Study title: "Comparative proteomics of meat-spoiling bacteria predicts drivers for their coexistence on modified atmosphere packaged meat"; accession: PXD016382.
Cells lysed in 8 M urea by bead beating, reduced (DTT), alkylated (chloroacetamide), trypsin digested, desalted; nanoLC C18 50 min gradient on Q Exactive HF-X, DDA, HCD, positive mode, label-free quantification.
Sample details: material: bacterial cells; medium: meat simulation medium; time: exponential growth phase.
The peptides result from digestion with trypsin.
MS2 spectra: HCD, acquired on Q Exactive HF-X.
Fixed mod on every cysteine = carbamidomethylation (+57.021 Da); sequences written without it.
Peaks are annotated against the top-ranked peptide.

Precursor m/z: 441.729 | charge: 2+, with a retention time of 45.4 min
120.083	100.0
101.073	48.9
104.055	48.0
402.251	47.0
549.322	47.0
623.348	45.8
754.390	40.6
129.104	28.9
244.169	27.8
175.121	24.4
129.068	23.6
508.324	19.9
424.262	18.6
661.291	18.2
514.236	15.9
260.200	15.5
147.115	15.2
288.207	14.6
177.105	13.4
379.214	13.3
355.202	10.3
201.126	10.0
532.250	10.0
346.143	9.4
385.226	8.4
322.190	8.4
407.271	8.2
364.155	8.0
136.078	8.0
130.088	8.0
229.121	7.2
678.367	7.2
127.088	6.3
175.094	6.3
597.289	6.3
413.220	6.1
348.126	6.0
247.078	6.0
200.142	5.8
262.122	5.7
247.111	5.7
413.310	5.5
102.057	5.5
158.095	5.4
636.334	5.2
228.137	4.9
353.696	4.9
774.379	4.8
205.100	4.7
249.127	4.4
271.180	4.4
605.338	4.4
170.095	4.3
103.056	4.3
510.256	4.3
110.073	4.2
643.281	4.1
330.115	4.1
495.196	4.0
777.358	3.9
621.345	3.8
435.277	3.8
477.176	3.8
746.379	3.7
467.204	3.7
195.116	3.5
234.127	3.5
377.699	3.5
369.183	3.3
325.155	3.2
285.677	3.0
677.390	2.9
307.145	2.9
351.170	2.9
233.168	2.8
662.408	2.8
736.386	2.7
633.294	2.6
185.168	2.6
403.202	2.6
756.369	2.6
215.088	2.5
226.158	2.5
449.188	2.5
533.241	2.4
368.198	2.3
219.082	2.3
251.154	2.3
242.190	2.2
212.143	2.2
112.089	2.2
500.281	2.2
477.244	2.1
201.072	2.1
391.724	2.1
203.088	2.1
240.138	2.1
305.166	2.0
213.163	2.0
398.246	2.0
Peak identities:
101.07  a2
104.06  imm(M)
120.08  imm(F)
129.07  b2
129.10  y1-H2O
130.09  y1-NH3
147.12  y1
242.19  y2-H2O
260.20  y2
330.12  MDT-H2O internal
346.14  DTF-H2O internal
348.13  MDT internal
364.16  DTF internal
369.18  y6-NH3++
377.70  y6++
407.27  y3
413.22  y7++
477.24  DTFL internal
495.20  MDTF internal
508.32  y4
605.34  y5-H2O
623.35  y5
736.39  y6-H2O
754.39  y6
Putative IDs:
* GAMDTFLK (confidence 0.98)
Mods: none; Elemental formula: C39H63N9O12S; Theoretical neutral mass: 881.4317 Da; Share of listed intensity explained: 47%; Backbone bonds with an ion: 7 of 7; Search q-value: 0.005; Source protein: Foldase protein PrsA (prsA, A0AAW9K647); Residues: 279-286; Organism: Carnobacterium maltaromaticum; Neutral mass: 881.443 Da; Order taken from the database: none